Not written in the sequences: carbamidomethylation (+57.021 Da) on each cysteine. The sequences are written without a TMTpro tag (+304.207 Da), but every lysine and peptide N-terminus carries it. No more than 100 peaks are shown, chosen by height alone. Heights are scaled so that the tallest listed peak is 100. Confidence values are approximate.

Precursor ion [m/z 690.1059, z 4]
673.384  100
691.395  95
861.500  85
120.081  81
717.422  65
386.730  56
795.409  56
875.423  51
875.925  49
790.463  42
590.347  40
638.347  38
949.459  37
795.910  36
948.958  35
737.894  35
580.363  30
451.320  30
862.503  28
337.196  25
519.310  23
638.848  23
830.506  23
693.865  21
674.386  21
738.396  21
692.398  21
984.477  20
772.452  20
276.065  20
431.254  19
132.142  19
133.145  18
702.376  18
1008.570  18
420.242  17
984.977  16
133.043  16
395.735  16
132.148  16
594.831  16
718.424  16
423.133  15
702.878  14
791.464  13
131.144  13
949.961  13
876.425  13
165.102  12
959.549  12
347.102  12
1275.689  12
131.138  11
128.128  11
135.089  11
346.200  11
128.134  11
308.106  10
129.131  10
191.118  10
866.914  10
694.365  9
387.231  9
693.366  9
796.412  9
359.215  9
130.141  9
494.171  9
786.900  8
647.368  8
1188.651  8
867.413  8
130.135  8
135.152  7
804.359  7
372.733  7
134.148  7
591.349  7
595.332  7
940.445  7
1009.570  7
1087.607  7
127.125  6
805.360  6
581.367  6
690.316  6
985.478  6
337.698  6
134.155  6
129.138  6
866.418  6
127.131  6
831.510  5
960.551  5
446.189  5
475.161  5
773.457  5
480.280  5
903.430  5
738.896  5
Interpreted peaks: immonium F (120.081), reporter ion (127.125), reporter ion (127.131), reporter ion (128.128), reporter ion (128.134), reporter ion (129.131), reporter ion (129.138), reporter ion (130.135), reporter ion (130.141), reporter ion (131.138), reporter ion (131.144), reporter ion (132.142), reporter ion (132.148), immonium C(cam) (133.043), reporter ion (133.145), reporter ion (134.148), reporter ion (134.155), reporter ion (135.152), internal CD (276.065), internal FC (308.106), internal CDA (347.102), y3^2 (359.215), b1 (420.242), internal FCD (423.133), internal STQE (446.189), y1 (451.320), internal CDAQ (475.161), y5^2 (480.280), internal AFCD (494.171), b2 (519.310), y2 (580.363), y2 isotope (581.367), b3 (590.347), b3 isotope (591.349), y7^2 (594.831), y7^2 isotope (595.332), y8^2 (638.347), y8^2 isotope (638.848), b4-H2O (673.384), b4-H2O isotope (674.386), y9-H2O^2 (693.366), y9-NH3^2 (693.865), y9-NH3^2 isotope (694.365), y9^2 (702.376), y9^2 isotope (702.878), y3 (717.422), y3 isotope (718.424), y10^2 (737.894), y10^2 isotope (738.396), y10^2 2nd isotope (738.896), b5-H2O (772.452), b5-H2O isotope (773.457), y11-NH3^2 (786.900), b5 (790.463), b5 isotope (791.464), y11^2 (795.409), y11^2 isotope (795.910), y11^2 2nd isotope (796.412), y4 (830.506), y4 isotope (831.510), b6 (861.500), b6 isotope (862.503), y12-H2O^2 (866.418), y12-NH3^2 (866.914), y12-NH3^2 isotope (867.413), y12^2 (875.423), y12^2 isotope (875.925), y12^2 2nd isotope (876.425), y13-NH3^2 (940.445), y13^2 (948.958), y13^2 isotope (949.459), y13^2 2nd isotope (949.961), y5 (959.549), y5 isotope (960.551), y14^2 (984.477), y14^2 isotope (984.977), y14^2 2nd isotope (985.478), b7 (1008.570), b7 isotope (1009.570), y6 (1087.607), y7 (1188.651), y8 (1275.689)
Proposed peptide: DVATVAFCDAQSTQEIHEK, 0.99
Mods: only the fixed ones; Precursor error: +0.3 ppm; Matched intensity: 83%; Backbone bonds with an ion: 17 of 18

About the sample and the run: The sample is from Mus musculus. Conditions of this sample: extract: streptavidin-enriched biotinylated proteins; fraction: fraction 4. Cleaved with trypsin. Precursors were fragmented using HCD.